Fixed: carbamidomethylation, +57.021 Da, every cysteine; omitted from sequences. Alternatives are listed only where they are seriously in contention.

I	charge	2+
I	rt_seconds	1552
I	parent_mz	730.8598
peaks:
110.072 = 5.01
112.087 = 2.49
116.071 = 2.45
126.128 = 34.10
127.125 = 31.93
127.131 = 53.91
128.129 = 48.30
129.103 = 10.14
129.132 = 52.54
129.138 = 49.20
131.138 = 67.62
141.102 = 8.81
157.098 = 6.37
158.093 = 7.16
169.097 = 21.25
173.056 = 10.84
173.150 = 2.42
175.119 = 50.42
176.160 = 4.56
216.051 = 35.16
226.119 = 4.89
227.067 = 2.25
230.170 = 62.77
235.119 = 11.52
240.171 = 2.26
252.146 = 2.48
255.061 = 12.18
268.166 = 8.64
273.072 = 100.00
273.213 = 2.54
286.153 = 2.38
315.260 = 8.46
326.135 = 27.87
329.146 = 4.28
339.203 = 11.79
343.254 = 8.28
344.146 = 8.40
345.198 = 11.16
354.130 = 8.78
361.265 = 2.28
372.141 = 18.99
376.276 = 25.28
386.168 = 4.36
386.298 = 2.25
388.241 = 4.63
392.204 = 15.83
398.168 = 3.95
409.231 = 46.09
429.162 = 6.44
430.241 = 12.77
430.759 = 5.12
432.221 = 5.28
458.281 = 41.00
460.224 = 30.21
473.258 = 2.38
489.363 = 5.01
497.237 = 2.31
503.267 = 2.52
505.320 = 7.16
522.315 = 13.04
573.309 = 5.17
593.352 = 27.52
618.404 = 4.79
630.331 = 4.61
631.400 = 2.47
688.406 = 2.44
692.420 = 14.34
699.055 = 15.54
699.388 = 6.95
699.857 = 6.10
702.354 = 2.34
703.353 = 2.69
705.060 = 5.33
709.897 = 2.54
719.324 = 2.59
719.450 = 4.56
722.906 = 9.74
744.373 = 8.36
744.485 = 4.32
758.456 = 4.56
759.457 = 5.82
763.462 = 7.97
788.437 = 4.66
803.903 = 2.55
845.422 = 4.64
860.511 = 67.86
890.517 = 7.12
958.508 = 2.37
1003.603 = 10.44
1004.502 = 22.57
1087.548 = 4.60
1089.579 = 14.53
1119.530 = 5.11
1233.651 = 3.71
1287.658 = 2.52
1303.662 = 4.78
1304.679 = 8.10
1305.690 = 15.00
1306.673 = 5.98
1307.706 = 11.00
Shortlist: {"[Carbamyl]-GDGVGGDPAVALPHR": "fairly high"}
Calculated monoisotopic mass: 1459.7168 Da
Mass error: -8.0 ppm
Share of listed intensity explained: 20%
Bonds covered: 8 of 14
From protein: Protein ERGIC-53 (LMAN1, P49257)
Position in protein: 30-44
Stretches of unproven order: G1-V4, G5-D7, P13-H14
Labelled peaks: y8 860.511, y1 175.119, y3 409.231, y5 593.352, y3-NH3 392.204, y11 1089.579, y6 692.420, y4 522.315, y7 763.462, y1-NH3 158.093, y8++ 430.759, H immonium 110.072, R-NH3 immonium 112.087, y9-NH3 958.508

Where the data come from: Sampled organism(s): Homo sapiens. Sample conditions: strain: U1810; material: lung cancer cell line cells; time: 32 h after transfection; method: TMT-10plex, HiRIEF, Q Exactive. Proteolytic enzyme: trypsin. Fragmentation by HCD.